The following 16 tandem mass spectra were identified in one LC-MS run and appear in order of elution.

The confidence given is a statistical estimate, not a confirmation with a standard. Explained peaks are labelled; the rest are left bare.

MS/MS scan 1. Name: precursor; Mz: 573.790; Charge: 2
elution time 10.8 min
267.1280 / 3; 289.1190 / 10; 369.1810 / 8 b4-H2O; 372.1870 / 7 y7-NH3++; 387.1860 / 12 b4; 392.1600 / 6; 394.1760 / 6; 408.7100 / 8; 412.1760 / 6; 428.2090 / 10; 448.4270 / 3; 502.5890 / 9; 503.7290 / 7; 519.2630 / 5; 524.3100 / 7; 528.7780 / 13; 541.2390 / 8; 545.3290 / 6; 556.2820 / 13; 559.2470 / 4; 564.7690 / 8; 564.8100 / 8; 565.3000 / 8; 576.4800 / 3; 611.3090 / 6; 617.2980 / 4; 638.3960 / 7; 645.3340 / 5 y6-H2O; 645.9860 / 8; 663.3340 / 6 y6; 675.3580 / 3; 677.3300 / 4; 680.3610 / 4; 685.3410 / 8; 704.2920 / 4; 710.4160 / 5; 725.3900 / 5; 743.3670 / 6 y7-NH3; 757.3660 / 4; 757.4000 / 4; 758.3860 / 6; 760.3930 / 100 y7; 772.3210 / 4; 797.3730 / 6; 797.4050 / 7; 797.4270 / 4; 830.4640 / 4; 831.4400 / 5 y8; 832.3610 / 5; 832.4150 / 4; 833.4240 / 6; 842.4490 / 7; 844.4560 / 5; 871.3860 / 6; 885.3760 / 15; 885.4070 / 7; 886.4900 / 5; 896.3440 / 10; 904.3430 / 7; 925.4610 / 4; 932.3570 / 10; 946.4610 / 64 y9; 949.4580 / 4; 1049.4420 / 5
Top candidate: SLDAPSNVTSR
Conf.: strong
Alternatives: none
Neutral mass: 1145.565 Da

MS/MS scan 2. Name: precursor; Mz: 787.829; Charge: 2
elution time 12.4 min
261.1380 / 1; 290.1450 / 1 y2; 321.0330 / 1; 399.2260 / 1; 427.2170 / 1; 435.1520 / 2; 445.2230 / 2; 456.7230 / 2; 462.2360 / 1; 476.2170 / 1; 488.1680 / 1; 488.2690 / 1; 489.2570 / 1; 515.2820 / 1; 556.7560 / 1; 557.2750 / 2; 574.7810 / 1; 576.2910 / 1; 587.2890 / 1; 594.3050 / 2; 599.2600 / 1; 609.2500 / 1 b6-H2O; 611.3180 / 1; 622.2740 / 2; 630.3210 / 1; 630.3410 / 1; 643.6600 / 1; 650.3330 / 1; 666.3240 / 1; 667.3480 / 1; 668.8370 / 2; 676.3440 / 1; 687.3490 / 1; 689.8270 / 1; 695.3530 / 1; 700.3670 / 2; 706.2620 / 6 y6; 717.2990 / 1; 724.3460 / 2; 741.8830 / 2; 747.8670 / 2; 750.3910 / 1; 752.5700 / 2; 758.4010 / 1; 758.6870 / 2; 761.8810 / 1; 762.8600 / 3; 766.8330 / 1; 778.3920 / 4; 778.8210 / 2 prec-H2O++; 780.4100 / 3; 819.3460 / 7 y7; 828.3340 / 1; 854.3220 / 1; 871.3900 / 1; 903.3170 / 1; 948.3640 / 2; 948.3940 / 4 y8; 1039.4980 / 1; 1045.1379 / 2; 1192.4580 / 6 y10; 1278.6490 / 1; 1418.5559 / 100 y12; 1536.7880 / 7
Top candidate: GVPEDEELEDGDRD
Conf.: strong
Alternatives: none
Neutral mass: 1573.643 Da

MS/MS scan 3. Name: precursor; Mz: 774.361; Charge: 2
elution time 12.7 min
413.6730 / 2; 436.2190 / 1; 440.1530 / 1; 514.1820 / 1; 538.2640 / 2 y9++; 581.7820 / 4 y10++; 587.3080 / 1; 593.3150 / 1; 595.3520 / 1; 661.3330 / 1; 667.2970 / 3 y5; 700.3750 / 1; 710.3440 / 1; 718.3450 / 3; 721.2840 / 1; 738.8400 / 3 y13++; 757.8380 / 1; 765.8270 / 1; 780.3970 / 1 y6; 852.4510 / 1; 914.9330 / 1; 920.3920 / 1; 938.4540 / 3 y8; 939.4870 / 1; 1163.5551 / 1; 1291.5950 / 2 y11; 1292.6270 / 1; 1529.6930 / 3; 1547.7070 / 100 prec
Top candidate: AGQESHSAITEFDR
Conf.: strong
Alternatives: none
Neutral mass: 1546.707 Da

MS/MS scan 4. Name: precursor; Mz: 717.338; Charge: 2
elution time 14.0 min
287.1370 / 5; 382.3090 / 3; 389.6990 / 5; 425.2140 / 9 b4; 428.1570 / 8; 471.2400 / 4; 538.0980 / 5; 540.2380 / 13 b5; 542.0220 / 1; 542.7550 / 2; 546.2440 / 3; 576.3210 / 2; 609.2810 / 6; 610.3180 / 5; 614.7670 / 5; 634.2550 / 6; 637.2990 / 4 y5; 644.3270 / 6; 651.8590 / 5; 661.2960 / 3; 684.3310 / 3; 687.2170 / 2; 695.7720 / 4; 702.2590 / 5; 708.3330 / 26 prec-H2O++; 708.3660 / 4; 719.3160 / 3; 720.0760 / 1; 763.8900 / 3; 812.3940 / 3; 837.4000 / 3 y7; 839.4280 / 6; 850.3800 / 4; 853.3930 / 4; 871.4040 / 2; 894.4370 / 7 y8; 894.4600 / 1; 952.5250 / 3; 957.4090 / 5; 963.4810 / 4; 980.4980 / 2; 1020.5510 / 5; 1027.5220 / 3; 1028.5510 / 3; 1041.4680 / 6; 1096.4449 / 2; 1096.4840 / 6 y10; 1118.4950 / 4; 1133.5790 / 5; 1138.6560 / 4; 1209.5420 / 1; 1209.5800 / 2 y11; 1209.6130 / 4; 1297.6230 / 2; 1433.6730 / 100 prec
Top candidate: HSLSDGSLETMTR
Conf.: very strong
Alternatives: none
Neutral mass: 1432.661 Da

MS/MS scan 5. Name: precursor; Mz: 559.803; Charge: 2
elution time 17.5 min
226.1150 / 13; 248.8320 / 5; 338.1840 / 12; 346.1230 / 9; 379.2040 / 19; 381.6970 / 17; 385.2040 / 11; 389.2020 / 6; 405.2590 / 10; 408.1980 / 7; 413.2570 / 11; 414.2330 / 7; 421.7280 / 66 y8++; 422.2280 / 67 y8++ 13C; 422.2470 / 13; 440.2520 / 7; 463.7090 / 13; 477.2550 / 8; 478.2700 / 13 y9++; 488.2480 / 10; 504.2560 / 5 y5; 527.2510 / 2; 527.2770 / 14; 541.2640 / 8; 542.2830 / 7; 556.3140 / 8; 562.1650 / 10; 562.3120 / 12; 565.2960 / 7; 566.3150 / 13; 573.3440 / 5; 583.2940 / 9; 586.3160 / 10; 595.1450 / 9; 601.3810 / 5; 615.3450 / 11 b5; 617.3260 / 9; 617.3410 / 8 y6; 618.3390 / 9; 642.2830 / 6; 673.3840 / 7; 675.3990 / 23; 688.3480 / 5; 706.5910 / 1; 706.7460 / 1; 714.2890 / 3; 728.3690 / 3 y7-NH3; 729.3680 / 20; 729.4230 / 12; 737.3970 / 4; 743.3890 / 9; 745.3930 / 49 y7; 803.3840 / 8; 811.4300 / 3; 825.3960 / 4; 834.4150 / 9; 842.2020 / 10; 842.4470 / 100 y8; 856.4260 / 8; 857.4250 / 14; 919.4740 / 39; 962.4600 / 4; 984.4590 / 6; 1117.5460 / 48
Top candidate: YLPQLNASGR
Conf.: very strong
Alternatives: none
Neutral mass: 1117.591 Da

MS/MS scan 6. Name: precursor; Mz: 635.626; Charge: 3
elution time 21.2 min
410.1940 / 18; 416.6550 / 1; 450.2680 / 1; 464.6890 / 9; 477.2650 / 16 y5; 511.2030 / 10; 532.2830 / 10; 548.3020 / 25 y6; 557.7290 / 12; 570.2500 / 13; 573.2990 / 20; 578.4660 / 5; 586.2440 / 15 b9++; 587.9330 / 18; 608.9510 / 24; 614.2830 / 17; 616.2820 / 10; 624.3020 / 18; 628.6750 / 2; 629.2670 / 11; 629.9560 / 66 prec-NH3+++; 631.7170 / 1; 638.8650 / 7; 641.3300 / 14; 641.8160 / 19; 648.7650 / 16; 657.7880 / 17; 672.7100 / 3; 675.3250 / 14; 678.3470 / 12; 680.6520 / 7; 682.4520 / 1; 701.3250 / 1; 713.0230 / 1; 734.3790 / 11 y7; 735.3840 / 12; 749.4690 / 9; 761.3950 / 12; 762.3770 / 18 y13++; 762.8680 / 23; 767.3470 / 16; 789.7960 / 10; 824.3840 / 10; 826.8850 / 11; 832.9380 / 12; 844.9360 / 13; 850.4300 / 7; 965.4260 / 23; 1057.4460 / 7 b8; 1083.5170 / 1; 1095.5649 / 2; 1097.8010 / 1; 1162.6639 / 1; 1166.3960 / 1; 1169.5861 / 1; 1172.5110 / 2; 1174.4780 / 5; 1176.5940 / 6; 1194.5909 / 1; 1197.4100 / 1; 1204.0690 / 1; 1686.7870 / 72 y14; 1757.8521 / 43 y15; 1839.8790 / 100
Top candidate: M(+15.99)AYQDRFENWASSGVK
Conf.: strong
Alternatives: none
Neutral mass: 1903.856 Da

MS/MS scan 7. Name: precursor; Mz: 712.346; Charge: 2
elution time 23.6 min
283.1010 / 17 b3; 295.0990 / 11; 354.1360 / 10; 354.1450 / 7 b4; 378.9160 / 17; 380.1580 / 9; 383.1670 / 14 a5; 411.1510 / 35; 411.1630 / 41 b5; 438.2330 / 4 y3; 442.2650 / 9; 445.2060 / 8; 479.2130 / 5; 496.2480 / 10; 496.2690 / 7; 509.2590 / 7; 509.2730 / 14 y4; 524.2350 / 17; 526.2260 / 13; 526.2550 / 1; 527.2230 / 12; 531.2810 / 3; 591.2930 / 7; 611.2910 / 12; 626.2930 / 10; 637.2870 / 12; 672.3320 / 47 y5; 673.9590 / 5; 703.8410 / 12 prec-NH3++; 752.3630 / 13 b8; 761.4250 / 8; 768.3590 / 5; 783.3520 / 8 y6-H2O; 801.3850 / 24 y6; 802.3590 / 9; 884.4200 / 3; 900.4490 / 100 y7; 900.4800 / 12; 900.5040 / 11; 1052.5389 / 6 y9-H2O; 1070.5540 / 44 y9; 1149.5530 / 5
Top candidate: (-17.03)-QGNAGIVEYAYQK
Conf.: very strong
Alternatives: none
Neutral mass: 1422.677 Da

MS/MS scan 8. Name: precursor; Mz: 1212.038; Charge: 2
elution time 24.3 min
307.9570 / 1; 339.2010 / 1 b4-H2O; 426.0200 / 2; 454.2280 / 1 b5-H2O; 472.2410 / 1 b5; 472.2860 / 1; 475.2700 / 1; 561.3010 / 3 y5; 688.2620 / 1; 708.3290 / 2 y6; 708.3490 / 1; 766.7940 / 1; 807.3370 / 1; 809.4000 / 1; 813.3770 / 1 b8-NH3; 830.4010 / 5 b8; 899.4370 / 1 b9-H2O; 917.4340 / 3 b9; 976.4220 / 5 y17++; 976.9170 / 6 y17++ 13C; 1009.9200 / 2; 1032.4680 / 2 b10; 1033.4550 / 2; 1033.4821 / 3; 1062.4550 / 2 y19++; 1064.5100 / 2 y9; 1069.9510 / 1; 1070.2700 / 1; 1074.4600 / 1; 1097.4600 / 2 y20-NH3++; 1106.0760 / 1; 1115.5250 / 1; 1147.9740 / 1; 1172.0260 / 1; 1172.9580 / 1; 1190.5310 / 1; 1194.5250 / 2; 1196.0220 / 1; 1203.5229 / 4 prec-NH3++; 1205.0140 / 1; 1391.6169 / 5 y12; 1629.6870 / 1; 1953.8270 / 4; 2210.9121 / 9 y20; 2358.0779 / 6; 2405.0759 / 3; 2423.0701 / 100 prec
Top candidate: VISGDPFNSDPDDQEVM(+15.99)SAEVR
Conf.: strong
Alternatives: none
Neutral mass: 2422.061 Da

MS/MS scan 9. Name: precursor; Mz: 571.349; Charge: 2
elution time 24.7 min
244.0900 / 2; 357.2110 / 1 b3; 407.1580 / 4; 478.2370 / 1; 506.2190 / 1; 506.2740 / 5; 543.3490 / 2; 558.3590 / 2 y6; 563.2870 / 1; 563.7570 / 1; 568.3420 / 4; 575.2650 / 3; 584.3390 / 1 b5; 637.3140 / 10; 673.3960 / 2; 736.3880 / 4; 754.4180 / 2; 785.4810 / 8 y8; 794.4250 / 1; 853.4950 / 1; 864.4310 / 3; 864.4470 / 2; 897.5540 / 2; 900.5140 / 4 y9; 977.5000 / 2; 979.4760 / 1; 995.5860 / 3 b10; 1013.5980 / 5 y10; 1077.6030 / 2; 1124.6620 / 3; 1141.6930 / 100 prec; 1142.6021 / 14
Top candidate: KLDNLIGGLAK
Conf.: strong
Alternatives: none
Neutral mass: 1140.683 Da

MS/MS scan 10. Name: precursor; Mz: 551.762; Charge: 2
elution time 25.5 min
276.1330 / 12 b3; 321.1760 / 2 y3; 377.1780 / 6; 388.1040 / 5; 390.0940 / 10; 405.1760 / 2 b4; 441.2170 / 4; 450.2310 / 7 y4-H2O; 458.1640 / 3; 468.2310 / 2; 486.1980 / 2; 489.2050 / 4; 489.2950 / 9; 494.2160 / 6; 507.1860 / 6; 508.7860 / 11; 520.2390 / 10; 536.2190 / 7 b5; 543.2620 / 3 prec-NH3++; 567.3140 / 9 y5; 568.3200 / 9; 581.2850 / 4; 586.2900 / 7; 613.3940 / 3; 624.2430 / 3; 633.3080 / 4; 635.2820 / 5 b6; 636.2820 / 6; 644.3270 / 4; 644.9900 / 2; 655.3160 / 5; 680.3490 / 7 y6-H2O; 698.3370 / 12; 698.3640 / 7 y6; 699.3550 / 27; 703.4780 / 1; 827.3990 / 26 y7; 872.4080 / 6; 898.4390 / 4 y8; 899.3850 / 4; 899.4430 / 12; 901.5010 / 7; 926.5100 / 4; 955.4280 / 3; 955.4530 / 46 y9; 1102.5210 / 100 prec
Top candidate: FGAEMVFSSK
Conf.: very strong
Alternatives: none
Neutral mass: 1101.509 Da

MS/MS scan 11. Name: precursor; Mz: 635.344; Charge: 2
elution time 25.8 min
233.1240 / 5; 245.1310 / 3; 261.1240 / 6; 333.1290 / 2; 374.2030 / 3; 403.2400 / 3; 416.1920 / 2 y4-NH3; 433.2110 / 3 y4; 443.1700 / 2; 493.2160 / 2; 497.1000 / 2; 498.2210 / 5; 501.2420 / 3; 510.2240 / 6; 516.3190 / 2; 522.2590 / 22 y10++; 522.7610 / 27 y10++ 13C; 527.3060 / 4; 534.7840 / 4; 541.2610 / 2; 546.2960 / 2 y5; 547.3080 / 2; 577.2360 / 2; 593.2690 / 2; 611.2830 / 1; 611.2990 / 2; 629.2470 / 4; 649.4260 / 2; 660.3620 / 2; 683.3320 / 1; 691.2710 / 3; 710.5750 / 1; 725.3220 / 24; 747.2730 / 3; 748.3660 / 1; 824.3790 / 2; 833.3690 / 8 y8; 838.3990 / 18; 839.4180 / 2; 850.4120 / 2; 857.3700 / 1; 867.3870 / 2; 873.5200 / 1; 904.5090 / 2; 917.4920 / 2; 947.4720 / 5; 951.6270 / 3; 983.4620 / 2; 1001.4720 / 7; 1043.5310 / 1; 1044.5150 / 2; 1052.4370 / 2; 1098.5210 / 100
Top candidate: ILPLDGDLNSGR
Conf.: strong
Alternatives: none
Neutral mass: 1268.673 Da

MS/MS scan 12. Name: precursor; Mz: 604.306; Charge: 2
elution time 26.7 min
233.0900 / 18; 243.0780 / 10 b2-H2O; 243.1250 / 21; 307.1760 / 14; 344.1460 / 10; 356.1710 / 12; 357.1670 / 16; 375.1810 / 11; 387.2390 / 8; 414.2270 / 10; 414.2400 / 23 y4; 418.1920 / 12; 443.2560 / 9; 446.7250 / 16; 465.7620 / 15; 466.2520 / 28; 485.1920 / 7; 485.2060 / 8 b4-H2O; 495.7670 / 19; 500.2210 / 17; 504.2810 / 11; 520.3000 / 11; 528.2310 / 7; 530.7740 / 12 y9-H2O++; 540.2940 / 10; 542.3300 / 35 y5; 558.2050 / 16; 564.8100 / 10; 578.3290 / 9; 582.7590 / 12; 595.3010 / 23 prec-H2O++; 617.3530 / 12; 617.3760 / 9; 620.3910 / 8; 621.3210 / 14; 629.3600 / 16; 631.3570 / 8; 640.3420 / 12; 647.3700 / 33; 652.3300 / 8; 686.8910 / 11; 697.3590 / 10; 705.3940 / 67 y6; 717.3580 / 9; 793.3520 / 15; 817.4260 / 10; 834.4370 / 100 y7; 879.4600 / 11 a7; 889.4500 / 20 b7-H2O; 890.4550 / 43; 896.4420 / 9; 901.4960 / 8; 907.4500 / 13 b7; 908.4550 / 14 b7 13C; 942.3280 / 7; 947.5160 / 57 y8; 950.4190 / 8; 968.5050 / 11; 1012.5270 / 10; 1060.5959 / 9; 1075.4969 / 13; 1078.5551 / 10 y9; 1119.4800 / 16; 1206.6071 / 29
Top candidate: EMLEYKLPNA
Conf.: very strong
Alternatives: none
Neutral mass: 1206.597 Da

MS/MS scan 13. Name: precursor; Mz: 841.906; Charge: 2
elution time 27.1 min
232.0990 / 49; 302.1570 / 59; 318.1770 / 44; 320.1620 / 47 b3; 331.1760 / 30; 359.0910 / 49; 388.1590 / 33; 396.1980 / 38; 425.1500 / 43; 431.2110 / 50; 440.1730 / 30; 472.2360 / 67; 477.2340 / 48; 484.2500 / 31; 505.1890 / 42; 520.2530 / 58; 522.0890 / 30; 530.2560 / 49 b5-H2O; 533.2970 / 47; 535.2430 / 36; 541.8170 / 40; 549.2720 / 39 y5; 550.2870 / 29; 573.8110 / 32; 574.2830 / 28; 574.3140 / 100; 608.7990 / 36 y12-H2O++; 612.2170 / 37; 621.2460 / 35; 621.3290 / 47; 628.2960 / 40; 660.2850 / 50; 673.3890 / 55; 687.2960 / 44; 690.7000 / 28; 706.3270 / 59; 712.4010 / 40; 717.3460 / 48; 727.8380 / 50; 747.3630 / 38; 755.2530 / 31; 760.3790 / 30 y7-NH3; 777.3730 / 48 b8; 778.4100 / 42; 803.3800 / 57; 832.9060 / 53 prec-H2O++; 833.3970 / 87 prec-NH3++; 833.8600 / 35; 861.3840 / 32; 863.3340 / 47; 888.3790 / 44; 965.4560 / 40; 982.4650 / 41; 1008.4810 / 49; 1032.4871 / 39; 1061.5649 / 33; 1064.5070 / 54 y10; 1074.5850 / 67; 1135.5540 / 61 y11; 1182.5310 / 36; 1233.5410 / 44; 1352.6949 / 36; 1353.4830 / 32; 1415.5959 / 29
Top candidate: FATEVAGTEDLGM(+15.99)LGR
Conf.: strong
Alternatives: none
Neutral mass: 1681.797 Da

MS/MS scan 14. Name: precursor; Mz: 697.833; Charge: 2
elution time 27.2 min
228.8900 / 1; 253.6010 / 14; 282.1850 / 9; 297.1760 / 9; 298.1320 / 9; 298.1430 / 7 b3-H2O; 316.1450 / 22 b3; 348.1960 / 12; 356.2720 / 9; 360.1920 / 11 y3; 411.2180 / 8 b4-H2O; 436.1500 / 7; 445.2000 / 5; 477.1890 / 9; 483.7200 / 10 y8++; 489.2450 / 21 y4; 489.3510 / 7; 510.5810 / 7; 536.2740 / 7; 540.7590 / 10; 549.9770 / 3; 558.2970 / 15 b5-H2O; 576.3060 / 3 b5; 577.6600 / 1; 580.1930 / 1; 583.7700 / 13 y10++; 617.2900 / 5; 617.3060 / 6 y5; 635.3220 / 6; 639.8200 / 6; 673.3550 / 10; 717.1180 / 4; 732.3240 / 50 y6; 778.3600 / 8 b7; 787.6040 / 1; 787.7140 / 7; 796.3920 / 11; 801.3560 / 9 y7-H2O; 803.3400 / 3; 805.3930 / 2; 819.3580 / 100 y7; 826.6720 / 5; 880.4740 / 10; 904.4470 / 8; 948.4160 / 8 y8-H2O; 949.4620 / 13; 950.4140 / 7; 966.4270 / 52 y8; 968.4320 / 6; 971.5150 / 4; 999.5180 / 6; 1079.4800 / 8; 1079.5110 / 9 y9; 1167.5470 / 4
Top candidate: DLSLFSDQEQGR
Conf.: very strong
Alternatives: none
Neutral mass: 1393.651 Da

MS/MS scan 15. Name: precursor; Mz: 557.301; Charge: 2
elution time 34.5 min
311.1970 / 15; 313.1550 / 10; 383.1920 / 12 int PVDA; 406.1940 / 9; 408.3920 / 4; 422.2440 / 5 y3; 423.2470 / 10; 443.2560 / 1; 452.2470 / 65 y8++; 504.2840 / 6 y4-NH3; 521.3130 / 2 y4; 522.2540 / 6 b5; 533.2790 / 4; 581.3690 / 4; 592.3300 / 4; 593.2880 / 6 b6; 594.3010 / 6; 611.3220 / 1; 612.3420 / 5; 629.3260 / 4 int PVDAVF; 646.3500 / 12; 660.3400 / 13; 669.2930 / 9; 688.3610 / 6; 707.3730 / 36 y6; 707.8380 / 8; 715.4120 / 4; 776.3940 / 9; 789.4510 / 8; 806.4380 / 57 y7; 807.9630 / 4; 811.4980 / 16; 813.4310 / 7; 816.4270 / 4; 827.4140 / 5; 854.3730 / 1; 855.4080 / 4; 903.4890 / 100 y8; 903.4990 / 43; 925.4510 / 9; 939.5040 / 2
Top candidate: (-17.03)-QVPVDAVFQK
Conf.: very strong
Alternatives: none
Neutral mass: 1112.587 Da

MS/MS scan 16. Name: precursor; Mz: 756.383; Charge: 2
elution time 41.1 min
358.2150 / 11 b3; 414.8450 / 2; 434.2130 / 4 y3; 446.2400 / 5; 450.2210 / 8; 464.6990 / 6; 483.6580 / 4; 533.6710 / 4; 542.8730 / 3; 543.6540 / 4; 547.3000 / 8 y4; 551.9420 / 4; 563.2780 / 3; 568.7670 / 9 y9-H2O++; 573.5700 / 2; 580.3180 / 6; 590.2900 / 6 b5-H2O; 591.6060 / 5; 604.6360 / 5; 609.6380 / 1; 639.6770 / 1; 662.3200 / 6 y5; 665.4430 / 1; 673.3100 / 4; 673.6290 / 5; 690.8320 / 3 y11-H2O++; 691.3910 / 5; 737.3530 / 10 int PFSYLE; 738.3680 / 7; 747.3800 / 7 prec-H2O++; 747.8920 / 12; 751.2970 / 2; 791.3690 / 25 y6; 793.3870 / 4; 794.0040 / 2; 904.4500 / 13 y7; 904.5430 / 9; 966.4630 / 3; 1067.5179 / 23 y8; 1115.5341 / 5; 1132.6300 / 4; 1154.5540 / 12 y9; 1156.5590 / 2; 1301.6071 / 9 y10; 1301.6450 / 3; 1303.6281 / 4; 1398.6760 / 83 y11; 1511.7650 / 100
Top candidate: IPFSYLEDIQMR
Conf.: very strong
Alternatives: none
Neutral mass: 1510.751 Da

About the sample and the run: The sample was sourced from Nicotiana benthamiana. Sample conditions: material: leaf; treatment: TurboID-EYFP-p14 (bait); extract: streptavidin enrichment of biotinylated proteins; dose: 200 µM biotin; time: 40 h post-infiltration plus 6 h biotin; method: timsTOF Pro 2, DDA. Enzyme: trypsin.